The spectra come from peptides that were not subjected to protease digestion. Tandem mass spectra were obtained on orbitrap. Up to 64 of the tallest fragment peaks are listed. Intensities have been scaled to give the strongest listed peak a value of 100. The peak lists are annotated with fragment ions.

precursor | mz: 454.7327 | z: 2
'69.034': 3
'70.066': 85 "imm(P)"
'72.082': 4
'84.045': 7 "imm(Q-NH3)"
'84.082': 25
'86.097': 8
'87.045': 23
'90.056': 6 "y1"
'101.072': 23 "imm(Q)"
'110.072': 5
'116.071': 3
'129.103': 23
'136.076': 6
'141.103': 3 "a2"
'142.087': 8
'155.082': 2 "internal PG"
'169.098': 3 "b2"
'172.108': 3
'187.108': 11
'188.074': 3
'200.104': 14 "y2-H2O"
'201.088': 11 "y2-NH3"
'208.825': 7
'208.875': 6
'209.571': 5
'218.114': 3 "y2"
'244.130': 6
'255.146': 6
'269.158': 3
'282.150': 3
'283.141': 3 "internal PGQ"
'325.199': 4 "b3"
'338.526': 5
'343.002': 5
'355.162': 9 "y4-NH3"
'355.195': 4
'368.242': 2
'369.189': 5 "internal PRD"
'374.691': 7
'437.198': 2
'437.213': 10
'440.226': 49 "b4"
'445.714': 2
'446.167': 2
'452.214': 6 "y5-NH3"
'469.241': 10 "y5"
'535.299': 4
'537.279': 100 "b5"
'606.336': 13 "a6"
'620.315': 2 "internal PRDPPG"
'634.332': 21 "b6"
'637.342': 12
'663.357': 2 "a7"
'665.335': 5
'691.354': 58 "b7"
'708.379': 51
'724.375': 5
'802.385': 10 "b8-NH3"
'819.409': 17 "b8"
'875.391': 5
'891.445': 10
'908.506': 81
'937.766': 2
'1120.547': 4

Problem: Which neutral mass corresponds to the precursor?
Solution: (m/z − 1.00728) × 2 = 907.451 Da.

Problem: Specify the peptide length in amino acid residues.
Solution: It contains 9 residues.

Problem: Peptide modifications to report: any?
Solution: The answer is no.

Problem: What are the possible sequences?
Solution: APRDPPGQA (prob. 99%)

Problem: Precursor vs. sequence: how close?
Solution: Calculated m/z 454.7329 implies an error of -0.4 ppm.